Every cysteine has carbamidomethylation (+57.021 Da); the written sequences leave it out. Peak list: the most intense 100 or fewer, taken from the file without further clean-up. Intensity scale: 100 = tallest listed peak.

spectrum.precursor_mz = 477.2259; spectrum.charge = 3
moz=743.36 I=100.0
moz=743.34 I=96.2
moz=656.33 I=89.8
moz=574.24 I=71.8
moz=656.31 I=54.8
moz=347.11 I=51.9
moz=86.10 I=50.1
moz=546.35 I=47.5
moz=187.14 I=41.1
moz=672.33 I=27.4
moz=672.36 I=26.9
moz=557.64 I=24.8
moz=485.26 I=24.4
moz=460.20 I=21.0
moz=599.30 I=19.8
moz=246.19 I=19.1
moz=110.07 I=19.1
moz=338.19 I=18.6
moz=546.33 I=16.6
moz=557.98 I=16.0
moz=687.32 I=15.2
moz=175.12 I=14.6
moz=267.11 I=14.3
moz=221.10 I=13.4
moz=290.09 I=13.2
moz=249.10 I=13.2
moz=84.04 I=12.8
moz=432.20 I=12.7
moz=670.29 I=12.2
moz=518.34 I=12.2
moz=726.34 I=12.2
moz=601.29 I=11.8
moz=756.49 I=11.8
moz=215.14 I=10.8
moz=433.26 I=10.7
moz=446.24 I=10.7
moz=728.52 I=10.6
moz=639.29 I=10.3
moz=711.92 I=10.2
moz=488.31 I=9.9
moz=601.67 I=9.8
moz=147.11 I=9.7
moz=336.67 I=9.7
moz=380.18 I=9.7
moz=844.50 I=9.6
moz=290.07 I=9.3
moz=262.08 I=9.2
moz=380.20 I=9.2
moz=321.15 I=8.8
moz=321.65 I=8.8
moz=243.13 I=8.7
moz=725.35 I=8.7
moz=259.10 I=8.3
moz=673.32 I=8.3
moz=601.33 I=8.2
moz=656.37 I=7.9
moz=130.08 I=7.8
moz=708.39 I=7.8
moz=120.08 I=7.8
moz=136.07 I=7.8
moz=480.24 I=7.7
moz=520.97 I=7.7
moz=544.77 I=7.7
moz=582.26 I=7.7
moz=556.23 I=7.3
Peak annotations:
743.34,y6
574.24,b5
656.31,y5
347.11,b3
86.10,Imm-L/I
485.26,y3
460.20,b4
599.30,y4
338.19,y2
687.32,b6
175.12,y1
290.09,b2
670.29,b6-NH3
639.29,y5-NH3
262.08,a2
321.15,y2-NH3
243.13,y3^2+
725.35,y6-H2O
120.08,Imm-F
136.07,Imm-Y
582.26,y4-NH3
556.23,b5-H2O
Hits: {"CEGINISGNFYR": 0.99}
PTMs: only the fixed ones
Formula: C61H92N18O20S
Precursor error: +7.2 ppm
Cleavages seen: 10 of 11
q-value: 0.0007
From protein: Large ribosomal subunit protein uL13 (RPL13A, P40429)
Position in protein: 38-49
Observed mass: 1428.656 Da

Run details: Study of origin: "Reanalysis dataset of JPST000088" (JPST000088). The sample analysed here came from Homo sapiens. The sample was digested using trypsin. Which instrument? TripleTOF 5600.